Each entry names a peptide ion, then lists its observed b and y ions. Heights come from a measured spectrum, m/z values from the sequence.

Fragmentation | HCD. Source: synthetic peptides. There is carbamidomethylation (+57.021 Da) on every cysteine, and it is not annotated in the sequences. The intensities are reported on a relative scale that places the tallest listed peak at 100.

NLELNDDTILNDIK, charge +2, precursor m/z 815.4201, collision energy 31
147.113:15 y1+
228.134:100 b2+
260.197:18 y2+
357.177:86 b3+
375.224:10 y3+
470.261:27 b4+
489.267:35 y4+
602.351:47 y5+
715.435:12 y6+
816.483:15 y7+
931.509:20 y8+
1046.536:29 y9+
1160.579:60 y10+
1273.663:53 y11+
1402.706:35 y12+

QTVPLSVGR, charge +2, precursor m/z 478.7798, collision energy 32
175.119:4 y1+
230.114:9 b2+
232.140:3 y2+
314.692:22 y6++
329.182:3 b3+
331.209:3 y3+
418.241:21 y4+
531.325:12 y5+
628.378:100 y6+
727.446:17 y7+
828.494:4 y8+

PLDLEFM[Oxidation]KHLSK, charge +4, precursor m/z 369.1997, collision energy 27
147.113:12 y1+
174.118:2 y3++
211.144:13 b2+
234.145:21 y2+
242.648:2 y4++
302.834:12 y7+++
306.695:3 y5++
326.171:100 b3+
347.229:12 y3+
380.213:12 y6++
383.543:2 y9+++
421.885:2 y10+++
439.255:30 b4+
453.747:26 y7++
459.580:4 y11+++
484.288:16 y4+
518.268:10 y8++
568.298:10 b5+
574.810:9 y9++
612.383:12 y5+
632.324:11 y10++
715.366:1 b6+
759.418:3 y6+
906.487:2 y7+

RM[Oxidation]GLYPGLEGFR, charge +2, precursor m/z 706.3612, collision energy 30
175.119:65 y1+
304.144:3 b2+
379.209:100 y3+
474.249:3 b4+
637.313:21 b5+
678.357:10 y6+
775.410:35 y7+
791.387:4 b7+
904.471:9 b8+
938.473:10 y8+
1033.514:25 b9+
1051.557:4 y9+
1090.535:10 b10+
1108.579:21 y10+
1237.603:13 b11+
1255.614:21 y11+

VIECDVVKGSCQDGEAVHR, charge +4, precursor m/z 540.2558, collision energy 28
175.119:13 y1+
213.160:43 b2+
241.645:12 y4++
306.167:3 y5++
312.178:18 y2+
334.677:17 y6++
342.202:5 b3+
392.191:10 y7++
411.246:15 y3+
456.220:5 y8++
482.283:38 y4+
536.235:13 y9++
552.930:12 y15+++
606.274:50 y16+++
608.262:18 y11++
611.326:15 y5+
617.260:7 b5+
649.288:100 y17+++
668.347:42 y6+
672.310:48 y12++
686.983:48 y18+++
688.321:5 b12++
716.328:7 b6+
721.844:47 y13++
771.378:23 y14++
783.374:30 y7+
828.892:55 y15++
908.907:32 y16++
911.433:8 y8+
973.428:10 y17++

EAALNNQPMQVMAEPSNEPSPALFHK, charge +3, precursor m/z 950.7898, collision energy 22
272.124:22 b3+
662.338:56 y12++
741.353:11 b7+
762.378:11 y14++
827.898:11 y15++
896.499:22 y8+
1055.508:100 y19++
1119.538:22 y20++
1176.559:33 y21++
1233.581:44 y22++
1323.669:22 y12+

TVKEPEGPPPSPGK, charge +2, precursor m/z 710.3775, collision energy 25
147.113:2 y1+
201.123:7 b2+
301.187:24 y3+
329.218:13 b3+
458.261:63 b4+
481.751:4 y10++
485.272:4 y5+
546.272:1 y11++
582.325:4 y6+
610.320:88 y12++
659.854:4 y13++
679.377:10 y7+
684.356:7 b6+
736.399:12 y8+
741.378:5 b7+
838.430:1 b8+
865.441:3 y9+
935.483:2 b9+
962.494:100 y10+
1091.537:32 y11+
1119.568:16 b11+
1219.632:12 y12+

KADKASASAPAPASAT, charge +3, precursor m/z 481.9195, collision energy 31
120.066:47 y1+
191.103:14 y2+
200.139:2 b2+
278.135:3 y3+
315.166:6 b3+
336.687:2 b7++
380.203:4 b8++
415.722:11 b9++
443.261:2 b4+
446.225:5 y5+
464.248:21 b10++
499.767:100 b11++
514.298:3 b5+
548.293:13 b12++
583.812:16 b13++
601.330:2 b6+
627.328:7 b14++
672.367:8 b7+
759.400:6 b8+
830.437:25 b9+
927.489:3 b10+
998.527:33 b11+

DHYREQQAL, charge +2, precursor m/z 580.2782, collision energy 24
132.102:2 y1+
203.139:5 y2+
253.093:20 b2+
331.198:3 y3+
415.183:3 b6++
416.156:4 b3+
479.212:61 b7++
514.731:100 b8++
522.765:12 y8++
572.258:19 b4+
701.300:3 b5+
744.400:5 y6+
829.359:8 b6+
907.463:18 y7+
957.417:5 b7+
1028.454:2 b8+

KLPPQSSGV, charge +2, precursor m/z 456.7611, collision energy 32
118.086:18 y1+
175.108:26 y2+
242.186:22 b2+
262.140:6 y3+
282.679:3 b5++
339.239:9 b3+
349.172:3 y4+
436.292:2 b4+
477.230:2 y5+
564.350:8 b5+
574.283:32 y6+
651.382:5 b6+
671.336:100 y7+
738.414:8 b7+
795.436:10 b8+

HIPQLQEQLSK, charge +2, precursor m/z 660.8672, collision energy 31
147.113:3 y1+
234.145:3 y2+
251.150:63 b2+
423.727:1 b7++
475.287:2 y4+
535.796:10 y9++
592.338:2 y10++
604.330:5 y5+
732.389:2 y6+
845.473:5 y7+
973.531:2 y8+
974.505:2 b8+
1070.584:100 y9+
1183.668:2 y10+

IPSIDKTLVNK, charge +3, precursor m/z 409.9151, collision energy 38
147.113:53 y1+
211.144:10 b2+
261.156:100 y2+
298.176:13 b3+
351.729:3 y6++
360.224:52 y3+
378.219:4 b7++
409.243:4 y7++
465.785:4 y8++
473.308:34 y4+
526.287:1 b5+
557.827:3 y10++
574.356:32 y5+
702.451:21 y6+
755.430:8 b7+
817.478:31 y7+
930.562:9 y8+
1017.594:14 y9+

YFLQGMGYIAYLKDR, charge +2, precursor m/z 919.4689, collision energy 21
175.119:34 y1+
290.146:17 y2+
311.139:55 b2+
418.241:23 y3+
424.223:24 b3+
531.325:23 y4+
552.282:26 b4+
694.388:24 y5+
707.861:51 y12++
740.344:20 b6+
764.403:100 y13++
765.425:66 y6+
797.365:8 b7+
878.509:36 y7+
960.428:21 b8+
1041.573:22 y8+
1073.512:16 b9+
1098.594:71 y9+
1144.550:8 b10+
1229.635:19 y10+
1286.656:70 y11+
1414.715:22 y12+